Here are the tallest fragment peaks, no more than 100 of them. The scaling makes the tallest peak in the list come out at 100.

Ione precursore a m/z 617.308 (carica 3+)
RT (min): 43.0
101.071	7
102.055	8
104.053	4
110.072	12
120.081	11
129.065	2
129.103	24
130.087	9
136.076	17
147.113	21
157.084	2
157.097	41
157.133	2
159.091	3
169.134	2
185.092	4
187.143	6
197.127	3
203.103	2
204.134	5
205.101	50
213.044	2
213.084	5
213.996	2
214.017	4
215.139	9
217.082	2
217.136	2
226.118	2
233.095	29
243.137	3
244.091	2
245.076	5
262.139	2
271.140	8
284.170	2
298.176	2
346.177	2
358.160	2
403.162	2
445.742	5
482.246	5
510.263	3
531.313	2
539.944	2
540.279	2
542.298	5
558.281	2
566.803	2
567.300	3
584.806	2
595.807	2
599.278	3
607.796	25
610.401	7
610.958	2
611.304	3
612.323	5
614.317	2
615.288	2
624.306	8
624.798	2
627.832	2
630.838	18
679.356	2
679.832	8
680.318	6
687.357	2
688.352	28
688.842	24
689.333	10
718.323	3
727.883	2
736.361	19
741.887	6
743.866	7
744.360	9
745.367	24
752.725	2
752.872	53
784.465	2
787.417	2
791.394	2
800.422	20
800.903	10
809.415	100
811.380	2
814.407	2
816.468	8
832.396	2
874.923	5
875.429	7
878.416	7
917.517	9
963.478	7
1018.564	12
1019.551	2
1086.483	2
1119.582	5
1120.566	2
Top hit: TMLEDQLEGTRARSDK (confidence 99%)
Calculated monoisotopic mass: 1848.9000 Da | Share of listed intensity explained: 54% | Backbone bonds with an ion: 10 of 15 | Protein match: Girdin (Ccdc88a, Q5SNZ0) | Organism: Mus musculus
Peak annotations:
  809.42 y14(2+)
  752.87 y13(2+)
  205.10 a2
  233.10 b2
  688.35 y12(2+)
  129.10 y1-18
  147.11 y1
  800.42 y14-18(2+)
  630.84 y11(2+)
  800.90 y14-17(2+)
  744.36 y13-17(2+)
  130.09 y1-17
  679.83 y12-17(2+)
  102.06 imm E
  875.43 y15(2+) M+1
  743.87 y13-18(2+)
  101.07 imm Q
  874.92 y15(2+)
  245.08 internal-ED
  445.74 y8(2+)
  104.05 imm M
  611.30 prec-18(3+)
  510.26 y9(2+)
  567.30 y10(2+) M+1
  262.14 y2
  566.80 y10(2+)
  540.28 y14(3+) M+1
  217.08 internal-ED-28
  244.09 internal-DQ
  358.16 internal-LED
  346.18 b3
  539.94 y14(3+)
  679.36 y12-18(2+)

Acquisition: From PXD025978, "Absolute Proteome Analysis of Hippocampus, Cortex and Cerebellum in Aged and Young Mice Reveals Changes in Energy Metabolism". Taxonomy: Mus musculus. Sample conditions: strain: C57BL/10J; extract: SDS lysate, MED FASP LysC and trypsin digest. Protease used: trypsin. MS/MS on Q Exactive HF, fragmentation by HCD.